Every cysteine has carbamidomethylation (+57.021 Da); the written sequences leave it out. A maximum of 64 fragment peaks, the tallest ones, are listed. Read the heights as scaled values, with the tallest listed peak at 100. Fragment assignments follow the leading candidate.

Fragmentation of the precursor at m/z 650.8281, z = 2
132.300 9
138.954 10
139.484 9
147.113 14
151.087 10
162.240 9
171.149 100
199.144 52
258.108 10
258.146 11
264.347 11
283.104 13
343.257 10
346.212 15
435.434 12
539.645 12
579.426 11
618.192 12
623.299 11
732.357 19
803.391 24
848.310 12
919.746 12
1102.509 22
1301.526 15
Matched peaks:
147.113	y1 +K
346.212	y3 +AQ
732.357	y6 +EQE
803.391	y7 +A
1102.509	y10 +GNQ
199.144	b2 +VV
258.146	y2-NH3
171.149	a2
258.108	internal-EQ
Peptide: VVGNQAEQEAQK
ID confidence: strong, 90%
PTMs: none
Monoisotopic mass: 1299.6419 Da
Precursor mass error: -0.2 ppm
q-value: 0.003
Protein: Uncharacterized protein (DDB_G0280801, Q54UV0)
Location: 833-844
Species: Dictyostelium discoideum
Measured neutral mass: 1299.642 Da

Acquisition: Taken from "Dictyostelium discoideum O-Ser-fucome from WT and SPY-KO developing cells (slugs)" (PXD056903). The biological source of the sample is Dictyostelium discoideum. Proteins were digested with trypsin. Instrument: Q Exactive Plus (fragmentation by HCD).